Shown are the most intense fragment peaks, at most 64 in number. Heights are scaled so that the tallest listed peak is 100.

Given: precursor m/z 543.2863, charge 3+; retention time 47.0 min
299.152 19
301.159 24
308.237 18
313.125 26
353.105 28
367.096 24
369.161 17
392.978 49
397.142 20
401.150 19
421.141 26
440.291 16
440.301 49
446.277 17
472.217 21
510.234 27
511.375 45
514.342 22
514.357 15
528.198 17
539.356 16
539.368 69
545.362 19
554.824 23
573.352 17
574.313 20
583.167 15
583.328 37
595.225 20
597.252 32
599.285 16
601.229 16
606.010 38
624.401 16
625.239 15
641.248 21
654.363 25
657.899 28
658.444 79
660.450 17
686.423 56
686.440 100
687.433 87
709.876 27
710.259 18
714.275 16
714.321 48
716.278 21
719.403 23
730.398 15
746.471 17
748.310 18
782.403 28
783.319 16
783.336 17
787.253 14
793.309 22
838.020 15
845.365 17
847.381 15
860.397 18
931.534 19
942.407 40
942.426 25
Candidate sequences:
1. GRLLVFPMDGSHWL | 0.90
Monoisotopic mass: 1626.8341 Da | Precursor mass error: +1.8 ppm | Cleavages seen: 6 of 13 | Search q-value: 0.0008 | Neutral mass: 1626.837 Da | Residues whose order the peaks leave open: G1-L4, G10-L14
Peaks accounted for:
mz,ion
599.285,y5
714.321,y6
845.365,y7
942.407,y8
440.301,b4
539.368,b5
686.440,b6
511.375,a5
658.444,a6

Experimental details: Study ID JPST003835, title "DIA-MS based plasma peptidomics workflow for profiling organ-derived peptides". Species of origin: Mus musculus. The study builds a DIA-MS peptidomics workflow for mouse plasma, using organ-derived peptides to make empirical spectral libraries. Peptide extracts from plasma and eleven organs were acquired by DDA and DIA, used to build libraries, and then applied to plasma DIA data. Protease: none. The instrument in this experiment was timsTOF HT.